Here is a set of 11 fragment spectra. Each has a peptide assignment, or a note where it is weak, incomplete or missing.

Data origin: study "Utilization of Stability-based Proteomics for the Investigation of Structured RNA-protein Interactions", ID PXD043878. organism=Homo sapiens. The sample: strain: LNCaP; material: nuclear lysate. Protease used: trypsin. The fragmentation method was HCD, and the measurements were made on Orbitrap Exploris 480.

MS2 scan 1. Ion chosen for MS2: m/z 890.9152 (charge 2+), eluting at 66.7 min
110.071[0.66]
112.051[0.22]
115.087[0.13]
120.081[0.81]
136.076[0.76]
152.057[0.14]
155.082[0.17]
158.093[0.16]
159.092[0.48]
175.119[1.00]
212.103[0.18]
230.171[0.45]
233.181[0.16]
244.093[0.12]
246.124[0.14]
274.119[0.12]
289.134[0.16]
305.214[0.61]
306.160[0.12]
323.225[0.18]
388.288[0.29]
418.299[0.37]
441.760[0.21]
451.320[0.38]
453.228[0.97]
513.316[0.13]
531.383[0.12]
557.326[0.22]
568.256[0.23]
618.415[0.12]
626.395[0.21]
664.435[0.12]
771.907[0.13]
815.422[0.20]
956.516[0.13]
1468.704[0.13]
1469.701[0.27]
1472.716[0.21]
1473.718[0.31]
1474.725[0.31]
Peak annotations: none made
Plausible peptides: no peptide assigned
Observed mass: 1779.816 Da

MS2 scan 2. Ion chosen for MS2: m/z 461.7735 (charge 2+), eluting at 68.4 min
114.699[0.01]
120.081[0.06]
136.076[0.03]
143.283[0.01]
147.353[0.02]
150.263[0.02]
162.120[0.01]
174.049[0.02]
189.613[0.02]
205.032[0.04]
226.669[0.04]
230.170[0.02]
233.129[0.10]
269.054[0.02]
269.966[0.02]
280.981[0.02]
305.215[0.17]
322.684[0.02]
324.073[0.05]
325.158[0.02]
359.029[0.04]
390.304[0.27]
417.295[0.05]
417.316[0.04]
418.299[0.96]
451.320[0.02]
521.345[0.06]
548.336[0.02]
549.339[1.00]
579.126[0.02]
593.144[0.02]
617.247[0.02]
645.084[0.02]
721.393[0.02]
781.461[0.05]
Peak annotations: none made
Plausible peptides: no reliable match
Observed mass: 921.532 Da

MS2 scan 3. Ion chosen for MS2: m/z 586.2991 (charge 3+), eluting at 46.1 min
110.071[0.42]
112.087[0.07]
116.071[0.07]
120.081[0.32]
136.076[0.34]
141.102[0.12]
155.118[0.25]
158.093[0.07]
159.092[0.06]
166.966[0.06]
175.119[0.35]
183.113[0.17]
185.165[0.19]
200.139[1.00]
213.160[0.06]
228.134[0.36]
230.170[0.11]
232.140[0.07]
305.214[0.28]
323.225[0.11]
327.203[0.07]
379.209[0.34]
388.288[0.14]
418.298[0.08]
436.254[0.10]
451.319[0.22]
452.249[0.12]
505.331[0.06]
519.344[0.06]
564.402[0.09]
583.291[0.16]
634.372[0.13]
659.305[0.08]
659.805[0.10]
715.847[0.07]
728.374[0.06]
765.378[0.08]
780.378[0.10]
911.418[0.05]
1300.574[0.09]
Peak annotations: none made
Plausible peptides: unassigned
Observed mass: 1755.875 Da

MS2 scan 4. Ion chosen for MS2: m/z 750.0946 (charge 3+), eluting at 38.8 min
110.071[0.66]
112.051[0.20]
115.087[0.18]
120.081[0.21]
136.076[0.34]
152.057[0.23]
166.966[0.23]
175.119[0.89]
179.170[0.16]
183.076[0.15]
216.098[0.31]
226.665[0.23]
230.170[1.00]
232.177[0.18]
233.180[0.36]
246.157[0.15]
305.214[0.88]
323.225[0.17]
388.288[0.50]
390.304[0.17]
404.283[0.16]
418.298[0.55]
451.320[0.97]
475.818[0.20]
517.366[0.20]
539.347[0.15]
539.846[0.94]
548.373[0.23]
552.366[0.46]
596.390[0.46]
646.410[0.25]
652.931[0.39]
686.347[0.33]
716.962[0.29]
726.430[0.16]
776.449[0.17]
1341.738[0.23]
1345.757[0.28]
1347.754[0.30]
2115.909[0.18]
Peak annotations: none made
Plausible peptides: unknown
Observed mass: 2247.262 Da

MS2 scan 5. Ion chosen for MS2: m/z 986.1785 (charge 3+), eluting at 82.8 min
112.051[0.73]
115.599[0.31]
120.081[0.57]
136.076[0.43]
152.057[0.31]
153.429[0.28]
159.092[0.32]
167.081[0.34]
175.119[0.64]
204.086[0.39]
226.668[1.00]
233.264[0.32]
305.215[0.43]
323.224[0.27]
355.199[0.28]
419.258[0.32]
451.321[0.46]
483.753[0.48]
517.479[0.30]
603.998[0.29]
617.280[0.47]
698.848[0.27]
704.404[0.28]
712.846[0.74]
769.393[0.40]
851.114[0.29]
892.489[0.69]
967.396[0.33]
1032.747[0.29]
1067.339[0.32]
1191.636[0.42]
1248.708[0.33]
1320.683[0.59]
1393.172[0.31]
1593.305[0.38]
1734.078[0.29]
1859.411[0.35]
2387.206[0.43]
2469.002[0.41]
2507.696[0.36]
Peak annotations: [(175.12, "y1 +R"), (892.49, "y7"), (1191.64, "y10 +AID"), (1320.68, "y11 +E"), (704.40, "b4"), (483.75, "b6^2 +FD"), (712.85, "b10^2"), (769.39, "b11^2 +L"), (120.08, "imm(F)"), (136.08, "imm(Y)"), (159.09, "imm(W)"), (305.22, "intact tag")]
Plausible peptides:
1) (+304.21)-RGADFDSWGQLVEAIDEYQILAR | 90%
PTMs: a TMTpro tag on the N-terminus; Mass error: +2.9 ppm; Protein match: Axin interactor, dorsalization-associated protein (AIDA, Q96BJ3); Residues: 18-40; Observed mass: 2955.514 Da

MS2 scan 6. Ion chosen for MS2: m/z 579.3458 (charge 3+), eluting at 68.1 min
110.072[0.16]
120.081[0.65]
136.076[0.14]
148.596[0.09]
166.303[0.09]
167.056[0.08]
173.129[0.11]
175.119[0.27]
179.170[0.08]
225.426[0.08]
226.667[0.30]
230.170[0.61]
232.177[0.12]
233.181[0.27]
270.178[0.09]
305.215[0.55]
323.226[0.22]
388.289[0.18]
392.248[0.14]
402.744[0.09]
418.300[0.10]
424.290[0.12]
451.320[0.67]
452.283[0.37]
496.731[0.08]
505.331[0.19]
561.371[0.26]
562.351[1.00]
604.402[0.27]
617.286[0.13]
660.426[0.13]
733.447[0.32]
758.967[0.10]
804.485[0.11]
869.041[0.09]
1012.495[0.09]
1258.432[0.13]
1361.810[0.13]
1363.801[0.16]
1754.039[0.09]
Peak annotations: none made
Plausible peptides: unidentified
Observed mass: 1735.016 Da

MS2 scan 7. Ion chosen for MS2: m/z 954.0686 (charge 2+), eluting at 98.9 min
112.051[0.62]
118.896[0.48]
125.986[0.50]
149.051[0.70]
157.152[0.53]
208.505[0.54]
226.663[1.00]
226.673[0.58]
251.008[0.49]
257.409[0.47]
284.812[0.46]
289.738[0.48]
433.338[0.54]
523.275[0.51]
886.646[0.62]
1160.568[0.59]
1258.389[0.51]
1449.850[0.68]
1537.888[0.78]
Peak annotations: [(1449.85, "b12")]
Plausible peptides:
1) (+304.21)-VSFSSPLVAISGVALR | 60%
Observed mass: 1906.123 Da

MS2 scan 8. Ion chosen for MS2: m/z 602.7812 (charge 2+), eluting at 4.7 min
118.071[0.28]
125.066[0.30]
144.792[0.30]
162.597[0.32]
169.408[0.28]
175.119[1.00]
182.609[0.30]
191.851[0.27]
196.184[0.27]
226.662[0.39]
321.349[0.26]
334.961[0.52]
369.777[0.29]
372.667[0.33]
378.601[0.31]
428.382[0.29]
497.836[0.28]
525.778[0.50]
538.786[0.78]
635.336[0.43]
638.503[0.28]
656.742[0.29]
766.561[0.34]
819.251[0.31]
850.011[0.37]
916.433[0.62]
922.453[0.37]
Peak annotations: none made
Plausible peptides: not identified
Observed mass: 1203.548 Da

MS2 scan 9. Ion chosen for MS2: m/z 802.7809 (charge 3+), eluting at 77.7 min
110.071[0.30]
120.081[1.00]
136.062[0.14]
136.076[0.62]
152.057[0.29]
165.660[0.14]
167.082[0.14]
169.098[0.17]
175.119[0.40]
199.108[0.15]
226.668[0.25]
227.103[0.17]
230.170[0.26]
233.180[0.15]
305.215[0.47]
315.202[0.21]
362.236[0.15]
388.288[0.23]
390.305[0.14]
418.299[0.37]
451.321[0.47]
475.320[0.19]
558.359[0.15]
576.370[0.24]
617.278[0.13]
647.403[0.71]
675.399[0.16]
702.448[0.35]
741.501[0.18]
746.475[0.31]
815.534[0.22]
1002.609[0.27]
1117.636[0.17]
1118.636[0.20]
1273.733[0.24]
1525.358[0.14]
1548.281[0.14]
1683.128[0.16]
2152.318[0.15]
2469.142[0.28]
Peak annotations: none made
Plausible peptides: unidentified
Observed mass: 2405.321 Da

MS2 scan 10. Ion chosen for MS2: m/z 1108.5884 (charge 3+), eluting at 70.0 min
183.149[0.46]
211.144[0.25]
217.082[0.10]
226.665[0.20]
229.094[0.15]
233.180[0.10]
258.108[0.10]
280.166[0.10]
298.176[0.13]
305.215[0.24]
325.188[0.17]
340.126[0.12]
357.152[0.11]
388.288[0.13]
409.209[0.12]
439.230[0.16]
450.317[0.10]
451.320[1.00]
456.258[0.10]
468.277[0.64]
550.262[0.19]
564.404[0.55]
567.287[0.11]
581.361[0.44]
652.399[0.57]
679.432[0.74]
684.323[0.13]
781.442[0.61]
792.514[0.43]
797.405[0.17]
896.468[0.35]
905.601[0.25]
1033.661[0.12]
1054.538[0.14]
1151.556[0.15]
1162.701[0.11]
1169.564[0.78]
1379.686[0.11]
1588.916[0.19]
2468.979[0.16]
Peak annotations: none made
Plausible peptides: not identified
Observed mass: 3322.743 Da

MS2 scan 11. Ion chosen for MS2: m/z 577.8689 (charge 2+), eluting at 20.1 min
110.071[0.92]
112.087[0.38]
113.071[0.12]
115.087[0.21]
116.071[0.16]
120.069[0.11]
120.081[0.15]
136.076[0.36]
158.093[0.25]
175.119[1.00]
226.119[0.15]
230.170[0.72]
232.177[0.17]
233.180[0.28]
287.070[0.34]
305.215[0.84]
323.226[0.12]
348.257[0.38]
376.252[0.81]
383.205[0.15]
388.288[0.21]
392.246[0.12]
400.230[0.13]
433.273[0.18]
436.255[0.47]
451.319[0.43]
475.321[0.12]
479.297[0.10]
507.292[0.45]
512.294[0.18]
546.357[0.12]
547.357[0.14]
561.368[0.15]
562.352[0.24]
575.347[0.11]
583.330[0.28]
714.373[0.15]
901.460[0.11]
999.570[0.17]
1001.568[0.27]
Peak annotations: none made
Plausible peptides: unknown
Observed mass: 1153.723 Da